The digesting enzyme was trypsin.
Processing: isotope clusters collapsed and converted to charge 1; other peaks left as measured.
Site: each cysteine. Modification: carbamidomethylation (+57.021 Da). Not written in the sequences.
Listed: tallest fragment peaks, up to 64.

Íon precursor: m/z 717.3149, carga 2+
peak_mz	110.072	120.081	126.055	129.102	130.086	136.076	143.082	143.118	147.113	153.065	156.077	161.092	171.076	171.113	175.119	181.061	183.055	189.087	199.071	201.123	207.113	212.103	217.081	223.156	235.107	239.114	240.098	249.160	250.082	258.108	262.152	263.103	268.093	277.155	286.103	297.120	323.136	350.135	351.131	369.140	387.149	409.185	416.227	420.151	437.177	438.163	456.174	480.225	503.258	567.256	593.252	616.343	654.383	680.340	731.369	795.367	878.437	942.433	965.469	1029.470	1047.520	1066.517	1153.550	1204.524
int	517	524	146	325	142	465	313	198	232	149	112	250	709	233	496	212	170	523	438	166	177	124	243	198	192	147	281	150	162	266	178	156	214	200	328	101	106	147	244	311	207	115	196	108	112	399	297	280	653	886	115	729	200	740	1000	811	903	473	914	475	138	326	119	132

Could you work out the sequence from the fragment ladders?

The 2+ precursor at m/z 717.3149 corresponds to a neutral mass of 1432.615 Da.

y fragments, read from the C-terminus, starting with one water and one proton (19.018):
y1 175.119: +156.101 = R
y2 262.152: +87.033 = S
y3 409.185: +147.033 = M(+15.99)
y4 480.225: +71.040 = A
y5 567.256: +87.031 = S
y6 680.340: +113.084 = L/I
y7 795.367: +115.027 = D
y8 942.433: +147.066 = F
y9 1029.470: +87.037 = S
Step from the final y ion to the whole peptide (MH+): 404.15 = residues left unassigned

These steps get as far as {404.15}SFDLSAM(ox)SR, leaving the gaps open. L = Leu or Ile.

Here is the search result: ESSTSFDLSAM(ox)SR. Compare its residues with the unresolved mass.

ESST accounts for the 404.15 gap (calc. 404.154).
Total: 1432.614 Da calculated, 1432.615 Da from the precursor.

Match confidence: 0.99
Explained peaks:
ion	m/z
immonium F	120.081
y1	175.119
a2	189.087
b2-H2O	199.071
b2	217.081
y2	262.152
b3-H2O	286.103
int(SFD)	350.135
b4-H2O	387.149
y3	409.185
y4-CH4SO	416.227
y4	480.225
y5-CH4SO	503.258
y5	567.256
y6-CH4SO	616.343
y6	680.340
y7-CH4SO	731.369
y7	795.367
y8-CH4SO	878.437
y8	942.433
y9-CH4SO	965.469
y9	1029.470
y10-CH4SO	1066.517
y11-CH4SO	1153.550